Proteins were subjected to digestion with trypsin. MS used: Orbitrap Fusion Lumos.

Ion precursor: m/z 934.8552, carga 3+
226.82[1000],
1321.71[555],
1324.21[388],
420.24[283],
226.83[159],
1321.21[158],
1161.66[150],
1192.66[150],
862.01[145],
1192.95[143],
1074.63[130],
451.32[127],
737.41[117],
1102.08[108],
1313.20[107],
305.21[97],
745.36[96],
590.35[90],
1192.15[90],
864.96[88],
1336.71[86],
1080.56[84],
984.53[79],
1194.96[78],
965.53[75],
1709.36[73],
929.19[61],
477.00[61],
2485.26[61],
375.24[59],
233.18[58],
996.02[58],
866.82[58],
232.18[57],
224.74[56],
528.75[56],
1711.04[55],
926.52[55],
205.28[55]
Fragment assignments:
375.24	y3
1074.63	y9
1161.66	y10
862.01	y12^2
1192.15	y18^2
420.24	b1
590.35	b3
737.41	b4
965.53	b6
1080.56	b7
864.96	b10^2
929.19	prec-17^3
305.21	cleaved tag
1192.66	y18^2+i
First choice: (+304.21)-DGIFVEDK(+304.21)ESPYVNLIVTR
Assignment confidence: 0.90
Elemental formula: C115[13C]14H206N26[15N]4O38 | Calculated mass: 2801.5460 Da | Error: -0.8 ppm | Intensity explained: 30% | Bond coverage: 8 of 18 | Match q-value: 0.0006 | Residues whose order the peaks leave open: G2-I3, V5-E6, K8-E9, P11-I16, V17-R19